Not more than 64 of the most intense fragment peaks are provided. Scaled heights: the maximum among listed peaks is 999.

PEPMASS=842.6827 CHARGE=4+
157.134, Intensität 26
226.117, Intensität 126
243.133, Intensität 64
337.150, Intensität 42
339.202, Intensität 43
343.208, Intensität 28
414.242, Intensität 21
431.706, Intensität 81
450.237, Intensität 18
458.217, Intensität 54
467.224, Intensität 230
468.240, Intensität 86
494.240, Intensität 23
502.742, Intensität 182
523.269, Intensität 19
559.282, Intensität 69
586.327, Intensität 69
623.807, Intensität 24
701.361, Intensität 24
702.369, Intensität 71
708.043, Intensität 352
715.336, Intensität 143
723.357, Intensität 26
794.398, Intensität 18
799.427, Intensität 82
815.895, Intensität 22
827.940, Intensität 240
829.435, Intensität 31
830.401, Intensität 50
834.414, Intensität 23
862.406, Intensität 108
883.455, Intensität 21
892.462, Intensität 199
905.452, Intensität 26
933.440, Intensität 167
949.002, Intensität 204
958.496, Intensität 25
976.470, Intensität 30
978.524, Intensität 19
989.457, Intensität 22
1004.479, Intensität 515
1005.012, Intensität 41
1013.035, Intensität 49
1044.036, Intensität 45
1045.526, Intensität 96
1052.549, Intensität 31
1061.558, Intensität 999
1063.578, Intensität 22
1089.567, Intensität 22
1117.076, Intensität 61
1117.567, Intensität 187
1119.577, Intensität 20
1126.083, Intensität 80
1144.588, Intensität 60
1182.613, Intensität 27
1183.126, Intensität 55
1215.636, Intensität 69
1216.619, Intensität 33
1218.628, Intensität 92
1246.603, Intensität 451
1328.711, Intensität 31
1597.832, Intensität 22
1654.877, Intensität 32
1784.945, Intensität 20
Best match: RAAEGTEFAALEPQLEGPTALAVSKEDATAPAR
Match confidence: confident, 99%
Competing matches: none close
Modifications: none
Molecular formula: C145H235N41O51
Precursor error: -1.1 ppm
Explained intensity: 88%
Precursor neutral mass: 3366.702 Da
Residues the ladder does not order: R1-E7, P18-A20, A28-T29, P31-R33
Ion assignments: {"226.117": "int. PQ", "243.133": "int. LE", "339.202": "int. PQL", "343.208": "y3+", "414.242": "y4+", "431.706": "b8++", "458.217": "b9-H2O++", "467.224": "b9++", "502.742": "b10++", "523.269": "y10++", "559.282": "b11++", "586.327": "y6+", "623.807": "b12++", "701.361": "y7+", "708.043": "y21+++", "715.336": "b7+", "799.427": "y16++", "827.940": "y17++", "830.401": "y8+", "834.414": "a8+", "862.406": "b8+", "883.455": "y18-H2O++", "892.462": "y18++", "905.452": "a9+", "933.440": "b9+", "949.002": "y19++", "958.496": "y9+", "976.470": "b19-NH3++", "1004.479": "b10+", "1013.035": "y20++", "1045.526": "y10+", "1052.549": "y21-H2O++", "1061.558": "y21++", "1089.567": "a11+", "1117.076": "y22-H2O++", "1117.567": "b11+", "1126.083": "y22++", "1144.588": "y11+", "1182.613": "y23++", "1215.636": "y12+", "1246.603": "b12+", "1328.711": "y13+", "1597.832": "y16+", "1654.877": "y17+"}

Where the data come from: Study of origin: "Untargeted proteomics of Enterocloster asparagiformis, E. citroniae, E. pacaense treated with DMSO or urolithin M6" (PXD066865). Experimental condition: material: cell lysate; treatment: vehicle (DMSO); time: 4 h. The protease here was trypsin. Spectra were acquired on Orbitrap Fusion.